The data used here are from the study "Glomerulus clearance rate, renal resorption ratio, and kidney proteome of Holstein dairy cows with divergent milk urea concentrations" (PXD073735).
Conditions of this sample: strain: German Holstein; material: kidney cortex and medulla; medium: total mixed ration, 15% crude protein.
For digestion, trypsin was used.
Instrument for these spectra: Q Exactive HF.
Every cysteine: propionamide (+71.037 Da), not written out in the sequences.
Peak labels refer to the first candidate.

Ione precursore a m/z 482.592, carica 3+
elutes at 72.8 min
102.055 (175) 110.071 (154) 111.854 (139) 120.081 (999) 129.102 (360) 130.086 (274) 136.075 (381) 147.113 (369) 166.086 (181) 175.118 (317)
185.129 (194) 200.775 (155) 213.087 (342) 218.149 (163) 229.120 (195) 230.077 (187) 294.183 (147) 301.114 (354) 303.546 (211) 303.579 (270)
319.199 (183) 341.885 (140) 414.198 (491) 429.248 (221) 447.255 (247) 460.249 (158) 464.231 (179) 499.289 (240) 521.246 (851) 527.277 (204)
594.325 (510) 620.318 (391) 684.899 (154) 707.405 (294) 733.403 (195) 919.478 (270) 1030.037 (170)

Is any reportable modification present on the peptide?
None.

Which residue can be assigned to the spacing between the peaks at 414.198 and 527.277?
It works out to 113.079, which fits leucine or isoleucine (L/I) (residue mass 113.084).

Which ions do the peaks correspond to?
y1 147.113, y2 218.149, y3 319.199, y4 447.255, y5 594.325, y6 707.405, y8 919.478, y8(2+) 460.249, b2 185.129, b4 414.198, b5 527.277, y1-H2O 129.102, y1-NH3 130.086, y4-H2O 429.248, a5 499.289, PD internal 213.087, DL internal 229.120, ND internal 230.077, AND internal 301.114, F immonium 120.081

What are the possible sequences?
#1 LANDLPDLFQTAK - 0.99
Probably co-isolated: SDIGEVILVGGMTR, charge 3, m/z 482.93; its peaks: y1 175.118, y4 464.231, y5 521.246, y6 620.318, y7 733.403